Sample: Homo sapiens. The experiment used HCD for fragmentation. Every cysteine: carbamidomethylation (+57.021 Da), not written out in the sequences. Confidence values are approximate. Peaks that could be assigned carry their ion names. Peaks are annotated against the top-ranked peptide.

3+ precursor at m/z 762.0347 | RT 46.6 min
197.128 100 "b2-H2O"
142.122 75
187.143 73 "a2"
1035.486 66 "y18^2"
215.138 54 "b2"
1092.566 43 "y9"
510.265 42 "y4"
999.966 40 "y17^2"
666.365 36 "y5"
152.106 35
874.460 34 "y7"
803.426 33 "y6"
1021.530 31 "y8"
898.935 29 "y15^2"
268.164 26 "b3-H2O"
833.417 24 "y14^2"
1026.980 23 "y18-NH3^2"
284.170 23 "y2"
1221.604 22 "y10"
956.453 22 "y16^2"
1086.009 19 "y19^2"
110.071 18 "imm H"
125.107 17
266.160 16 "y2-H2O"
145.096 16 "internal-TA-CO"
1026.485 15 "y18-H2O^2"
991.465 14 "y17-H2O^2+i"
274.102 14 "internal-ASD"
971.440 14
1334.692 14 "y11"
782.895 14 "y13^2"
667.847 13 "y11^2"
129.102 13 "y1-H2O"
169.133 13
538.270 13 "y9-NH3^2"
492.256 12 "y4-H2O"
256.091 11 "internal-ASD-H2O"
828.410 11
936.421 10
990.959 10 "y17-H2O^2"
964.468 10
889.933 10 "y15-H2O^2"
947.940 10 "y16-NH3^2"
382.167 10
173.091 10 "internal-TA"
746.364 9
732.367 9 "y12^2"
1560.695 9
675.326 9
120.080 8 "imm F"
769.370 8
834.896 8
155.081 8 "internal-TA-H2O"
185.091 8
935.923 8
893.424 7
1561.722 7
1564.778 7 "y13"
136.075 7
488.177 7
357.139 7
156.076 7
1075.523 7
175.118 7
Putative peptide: LTASDMTTELEAFAHRPEHK
How sure: 99%
Runners-up: none
Modifications: none
Error: -5.7 ppm
Matched intensity: 76%
Protein: Caspase-1 (CASP1, P29466)
Location: 206-225
Protein's organism: Homo sapiens
Observed mass: 2283.082 Da
Order not fixed by the main ion series: P17-E18, H19-K20